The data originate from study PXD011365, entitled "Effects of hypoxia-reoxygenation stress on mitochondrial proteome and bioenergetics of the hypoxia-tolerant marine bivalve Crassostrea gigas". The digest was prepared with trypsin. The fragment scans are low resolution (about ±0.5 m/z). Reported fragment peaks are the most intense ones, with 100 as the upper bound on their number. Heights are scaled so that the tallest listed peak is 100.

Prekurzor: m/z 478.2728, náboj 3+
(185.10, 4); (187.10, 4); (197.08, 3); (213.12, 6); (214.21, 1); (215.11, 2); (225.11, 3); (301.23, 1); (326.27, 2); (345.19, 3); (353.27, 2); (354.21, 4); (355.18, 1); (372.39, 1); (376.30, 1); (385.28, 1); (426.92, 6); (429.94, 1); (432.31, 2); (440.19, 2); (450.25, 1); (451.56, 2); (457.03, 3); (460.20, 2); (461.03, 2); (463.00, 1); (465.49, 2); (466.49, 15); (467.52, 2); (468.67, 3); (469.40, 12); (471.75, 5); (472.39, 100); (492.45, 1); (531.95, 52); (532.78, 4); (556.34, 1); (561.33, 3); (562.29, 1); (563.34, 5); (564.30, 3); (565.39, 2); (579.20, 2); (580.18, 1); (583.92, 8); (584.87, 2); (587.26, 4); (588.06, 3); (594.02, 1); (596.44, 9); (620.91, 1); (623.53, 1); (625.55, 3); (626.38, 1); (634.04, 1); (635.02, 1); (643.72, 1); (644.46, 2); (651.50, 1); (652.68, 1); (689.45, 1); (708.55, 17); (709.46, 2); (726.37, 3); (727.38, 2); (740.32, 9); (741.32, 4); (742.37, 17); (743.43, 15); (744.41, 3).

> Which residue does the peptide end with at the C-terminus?
Lysine [K].

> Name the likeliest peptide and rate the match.
QLEPIYKELATK, confident

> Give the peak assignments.
345.19 (y(6)++), 353.27 (b(3)-H2O+), 354.21 (b(3)-NH3+), 355.18 (b(3)-NH3+ iso1), 426.92 (y(7)++), 472.39 (prec-H2O+++), 531.95 (y(9)++), 561.33 (y(5)+), 562.29 (y(5)+ iso1), 563.34 (b(5)-H2O+), 596.44 (y(10)++)

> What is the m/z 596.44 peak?
You are looking at y(10)++ at m/z 596.44, which corresponds to the last 10 residues (EPIYKELATK), charge 2+.

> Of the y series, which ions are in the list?
y5, y6, y7, y9 and y10.

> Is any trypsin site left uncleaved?
No cut occurred after K7, so the count is 1.

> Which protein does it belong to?
Protein disulfide-isomerase (CGI_10019057, K1QCC9), residues 539 to 550 (shared; other genes: 9).